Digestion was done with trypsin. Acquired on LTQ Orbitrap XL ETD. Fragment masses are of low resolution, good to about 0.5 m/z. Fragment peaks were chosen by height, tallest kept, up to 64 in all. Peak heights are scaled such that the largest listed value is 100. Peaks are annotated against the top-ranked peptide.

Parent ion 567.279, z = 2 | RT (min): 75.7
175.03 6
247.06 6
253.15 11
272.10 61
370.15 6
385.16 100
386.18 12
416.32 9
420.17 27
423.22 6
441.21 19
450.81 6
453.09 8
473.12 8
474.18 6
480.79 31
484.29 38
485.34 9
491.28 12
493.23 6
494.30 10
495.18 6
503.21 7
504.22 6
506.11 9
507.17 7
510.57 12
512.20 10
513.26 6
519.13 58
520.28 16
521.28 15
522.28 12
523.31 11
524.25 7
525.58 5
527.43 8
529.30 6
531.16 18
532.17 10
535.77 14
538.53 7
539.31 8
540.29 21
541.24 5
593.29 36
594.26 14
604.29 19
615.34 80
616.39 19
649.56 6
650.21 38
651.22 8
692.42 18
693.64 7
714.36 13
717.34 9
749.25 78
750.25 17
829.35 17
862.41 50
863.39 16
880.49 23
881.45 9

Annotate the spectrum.
ion	m/z
y1	175.03
y2	272.10
y3	385.16
y4	484.29
y5	615.34
y6	714.36
y7	829.35
y8++	480.79
b3	420.17
b4	519.13
b5	650.21
b6	749.25
b7	862.41
y3 isotope	386.18
y4 isotope	485.34
b4 isotope	520.28
y5 isotope	616.39
b5 isotope	651.22
b6 isotope	750.25
b7 isotope	863.39

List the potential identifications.
[Acetyl]-MMDVMVLPR - 0.99

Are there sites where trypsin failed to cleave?
No missed cleavages.

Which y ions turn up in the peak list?
y1, y2, y3, y4, y5, y6, y7 and y8.